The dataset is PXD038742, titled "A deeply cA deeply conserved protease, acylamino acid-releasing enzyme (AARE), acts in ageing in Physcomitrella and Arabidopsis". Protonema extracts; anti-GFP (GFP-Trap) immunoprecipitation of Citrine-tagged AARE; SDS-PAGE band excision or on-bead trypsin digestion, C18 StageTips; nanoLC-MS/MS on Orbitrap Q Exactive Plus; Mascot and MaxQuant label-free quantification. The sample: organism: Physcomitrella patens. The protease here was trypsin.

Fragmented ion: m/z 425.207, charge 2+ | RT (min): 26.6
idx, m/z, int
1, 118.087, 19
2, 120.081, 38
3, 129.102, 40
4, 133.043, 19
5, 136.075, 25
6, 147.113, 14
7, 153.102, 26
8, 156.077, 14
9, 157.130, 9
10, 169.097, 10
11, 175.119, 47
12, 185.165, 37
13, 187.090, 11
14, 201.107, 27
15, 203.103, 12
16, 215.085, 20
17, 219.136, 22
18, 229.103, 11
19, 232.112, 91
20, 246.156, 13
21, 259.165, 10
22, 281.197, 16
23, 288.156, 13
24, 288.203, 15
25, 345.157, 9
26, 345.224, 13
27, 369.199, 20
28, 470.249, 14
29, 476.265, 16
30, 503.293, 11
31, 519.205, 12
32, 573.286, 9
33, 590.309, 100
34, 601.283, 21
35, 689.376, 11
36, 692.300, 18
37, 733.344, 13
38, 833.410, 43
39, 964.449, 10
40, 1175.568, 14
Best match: C(cam)VNMVAR [confident, 99%]
Formula: C33H60N12O10S2
Matched intensity: 37%
Neutral mass: 848.399 Da
Stretches of unproven order: none
Annotated peaks:
m/z 133.043: a1
m/z 175.119: y1
m/z 232.112: a2
m/z 246.156: y2
m/z 345.157: internal VNM
m/z 345.224: y3
m/z 476.265: y4
m/z 573.286: y5-NH3
m/z 590.309: y5
m/z 689.376: y6